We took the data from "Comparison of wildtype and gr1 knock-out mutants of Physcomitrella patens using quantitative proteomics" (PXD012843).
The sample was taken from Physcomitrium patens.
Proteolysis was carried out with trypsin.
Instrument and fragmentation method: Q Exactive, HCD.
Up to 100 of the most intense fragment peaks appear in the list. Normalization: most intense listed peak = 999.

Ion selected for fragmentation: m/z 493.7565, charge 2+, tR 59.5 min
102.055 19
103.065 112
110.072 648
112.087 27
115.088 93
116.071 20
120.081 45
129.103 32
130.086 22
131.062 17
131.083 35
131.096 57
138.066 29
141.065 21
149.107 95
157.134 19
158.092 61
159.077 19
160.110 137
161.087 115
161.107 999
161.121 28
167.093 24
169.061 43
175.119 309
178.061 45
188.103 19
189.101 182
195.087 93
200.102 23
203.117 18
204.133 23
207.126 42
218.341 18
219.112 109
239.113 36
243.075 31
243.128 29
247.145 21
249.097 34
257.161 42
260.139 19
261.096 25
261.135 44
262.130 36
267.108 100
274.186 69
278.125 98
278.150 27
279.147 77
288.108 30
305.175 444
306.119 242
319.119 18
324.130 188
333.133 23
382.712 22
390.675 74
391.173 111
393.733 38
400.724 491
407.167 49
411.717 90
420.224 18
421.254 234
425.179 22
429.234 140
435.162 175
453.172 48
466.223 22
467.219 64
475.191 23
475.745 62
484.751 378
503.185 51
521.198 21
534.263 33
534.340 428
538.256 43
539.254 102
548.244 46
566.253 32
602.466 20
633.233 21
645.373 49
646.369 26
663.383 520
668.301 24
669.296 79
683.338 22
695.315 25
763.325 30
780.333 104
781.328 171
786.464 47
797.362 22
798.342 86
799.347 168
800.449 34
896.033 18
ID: EGHELFVR (prob. 99%)
Modified residues: none; Chemical formula: C44H67N13O13; Calculated mass: 985.4981 Da; Precursor mass error: +0.3 ppm; Organism: Physcomitrium patens
Interpreted peaks: 175.119 (y_1); 274.186 (y_2); 421.254 (y_3); 534.340 (y_4); 663.383 (y_5); 400.724 (y_6²⁺); 429.234 (y_7²⁺); 324.130 (b_3); 453.172 (b_4); 566.253 (b_5); 158.092 (y_1-NH3); 257.161 (y_2-NH3); 645.373 (y_5-H2O); 420.224 (y_7-H2O²⁺); 169.061 (b_2-H2O); 306.119 (b_3-H2O); 435.162 (b_4-H2O); 548.244 (b_5-H2O); 695.315 (b_6-H2O); 102.055 (a_1); 159.077 (a_2); 425.179 (a_4); 484.751 (parent-H2O²⁺); 167.093 (int GH-CO); 195.087 (int GH); 239.113 (int HE-CO); 247.145 (int FV); 249.097 (int HE-H2O); 267.108 (int HE); 110.072 (immonium H); 112.087 (immonium R-NH3); 120.081 (immonium F)